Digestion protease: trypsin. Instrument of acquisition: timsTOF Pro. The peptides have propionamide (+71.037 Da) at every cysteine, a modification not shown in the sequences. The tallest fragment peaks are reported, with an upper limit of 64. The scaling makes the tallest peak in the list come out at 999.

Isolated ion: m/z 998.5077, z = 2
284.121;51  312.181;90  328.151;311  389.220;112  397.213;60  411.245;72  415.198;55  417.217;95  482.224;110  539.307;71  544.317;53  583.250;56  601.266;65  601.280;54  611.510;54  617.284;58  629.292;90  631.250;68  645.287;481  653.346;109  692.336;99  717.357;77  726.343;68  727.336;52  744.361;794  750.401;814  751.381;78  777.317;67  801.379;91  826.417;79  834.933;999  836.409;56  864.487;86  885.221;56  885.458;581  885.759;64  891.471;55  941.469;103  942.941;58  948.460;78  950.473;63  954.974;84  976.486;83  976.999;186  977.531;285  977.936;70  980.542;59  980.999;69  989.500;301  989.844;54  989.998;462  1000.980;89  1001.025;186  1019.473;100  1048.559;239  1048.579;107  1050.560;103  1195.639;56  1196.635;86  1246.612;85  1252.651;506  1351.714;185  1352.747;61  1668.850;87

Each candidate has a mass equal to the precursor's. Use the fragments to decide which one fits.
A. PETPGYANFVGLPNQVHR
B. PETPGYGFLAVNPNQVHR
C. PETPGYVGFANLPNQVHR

C
Number of matched b and y ions: 13 for A, 13 for B and 21 for C.

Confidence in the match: 99%
Annotation:
- y(2), 312.181
- b(3), 328.151
- y(3), 411.245
- b(5), 482.224
- y(4), 539.307
- b(6), 645.287
- y(5), 653.346
- b(7)-H2O, 726.343
- b(7), 744.361
- y(6), 750.401
- b(8), 801.379
- y(15)-NH3++, 826.417
- y(15)++, 834.933
- y(16)++, 885.458
- y(17)-NH3++, 941.469
- b(9), 948.460
- y(8), 977.531
- prec-H2O++, 989.500
- prec-NH3++, 989.998
- b(10), 1019.473
- y(9), 1048.559
- y(10), 1195.639
- b(12), 1246.612
- y(11), 1252.651
- y(12), 1351.714
- y(15), 1668.850